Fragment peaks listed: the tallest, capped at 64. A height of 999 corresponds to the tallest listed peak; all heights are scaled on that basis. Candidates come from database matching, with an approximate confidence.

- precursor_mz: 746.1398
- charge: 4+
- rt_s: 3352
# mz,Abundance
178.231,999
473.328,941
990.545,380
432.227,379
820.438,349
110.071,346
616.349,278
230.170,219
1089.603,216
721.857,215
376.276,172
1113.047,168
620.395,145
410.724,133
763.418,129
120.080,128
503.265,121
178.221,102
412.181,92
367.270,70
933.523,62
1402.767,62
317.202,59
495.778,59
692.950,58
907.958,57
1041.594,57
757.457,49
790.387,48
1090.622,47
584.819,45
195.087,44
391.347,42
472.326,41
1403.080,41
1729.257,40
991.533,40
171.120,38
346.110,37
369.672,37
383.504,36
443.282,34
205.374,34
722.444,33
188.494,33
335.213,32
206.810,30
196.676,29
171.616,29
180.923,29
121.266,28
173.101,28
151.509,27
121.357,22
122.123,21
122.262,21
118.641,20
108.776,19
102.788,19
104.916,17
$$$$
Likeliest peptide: [TMT6plex]-SN[Deamidated]AIFGLGVLAEHGGC[Carbamidomethyl]PAQDHFPK[TMT6plex] (confidence 99%)
Formula: C128[13C]8H207N33[15N]2O38S
Intensity explained: 66%
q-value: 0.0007
Taxon: Rattus norvegicus
Residues whose order the peaks leave open: L10-E12, G14-C16, P17-D20
Explained peaks: y1 (376.28), y2 (473.33), y3 (620.40), y4 (757.46), y8++ (584.82), y11++ (721.86), y12++ (790.39), b1 (317.20), b2 (432.23), b3 (503.27), b4 (616.35), b5 (763.42), b6 (820.44), b7 (933.52), b8 (990.55), b9 (1089.60), b12 (1402.77), b20++ (1113.05), int. HG (195.09), int. PAQD (412.18), immonium H (110.07), immonium F (120.08), intact tag (230.17)

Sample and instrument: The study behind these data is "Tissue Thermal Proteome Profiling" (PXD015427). Sample organism: Rattus norvegicus. Digestion protease: trypsin. Data were collected with HCD fragmentation on Q Exactive.